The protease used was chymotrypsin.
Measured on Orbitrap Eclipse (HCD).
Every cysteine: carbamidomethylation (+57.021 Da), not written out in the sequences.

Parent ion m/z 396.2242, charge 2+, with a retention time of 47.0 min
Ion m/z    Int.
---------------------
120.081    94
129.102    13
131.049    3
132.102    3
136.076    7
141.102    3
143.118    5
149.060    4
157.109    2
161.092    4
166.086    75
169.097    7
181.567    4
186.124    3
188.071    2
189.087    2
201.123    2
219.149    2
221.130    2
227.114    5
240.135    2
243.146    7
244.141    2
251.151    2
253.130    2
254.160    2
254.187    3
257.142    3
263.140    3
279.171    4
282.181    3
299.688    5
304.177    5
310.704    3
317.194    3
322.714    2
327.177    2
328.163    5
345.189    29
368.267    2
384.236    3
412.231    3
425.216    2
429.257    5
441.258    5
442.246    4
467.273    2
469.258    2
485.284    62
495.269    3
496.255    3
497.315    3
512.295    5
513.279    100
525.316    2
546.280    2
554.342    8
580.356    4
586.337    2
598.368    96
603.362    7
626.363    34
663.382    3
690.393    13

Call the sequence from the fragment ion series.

The precursor, m/z 396.2242 with charge state 2+, has neutral mass 790.434 Da.

y series (read from the C-terminus; start 19.018, water plus a proton):
y1 166.086: +147.068 = F
y2 279.171: +113.085 = L/I
y(n) 603.362: +324.191 = a stretch of undetermined residues
y(n) 690.393: +87.031 = S
Between the last y ion and the whole peptide (MH+): 101.05 = T

b ions in order from the N-terminus, measured from a proton (1.007):
b2 189.087: +188.080 = a gap that could be G + M, or S + T
b3 345.189: +156.102 = R
b4 442.246: +97.057 = P
b5 513.279: +71.033 = A
b6 626.363: +113.084 = L/I
Interval from the last b ion to the full peptide (MH+ less H2O): 147.07 = F

The peptide in the match is TSRPALF, at 790.434 Da by calculation. The masses do not tell L from I, so that choice is not read from the ladders.

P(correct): 99%
Peaks accounted for:
b5 513.279
a6 598.368
F immonium 120.081
y1 166.086
a5 485.284
b6 626.363
b3 345.189
y6 690.393
int. PA 169.097
y5 603.362
b3-NH3 328.163
a2 161.092
y2 279.171
b4 442.246
b5-H2O 495.269
int. SRPA 412.231
a3 317.194
b5-NH3 496.255
int. PA-CO 141.102
int. PAL 282.181
b5++ 257.142
b3-H2O 327.177
b4-NH3 425.216
int. SR 244.141
y5-NH3 586.337
b2 189.087
int. RP 254.160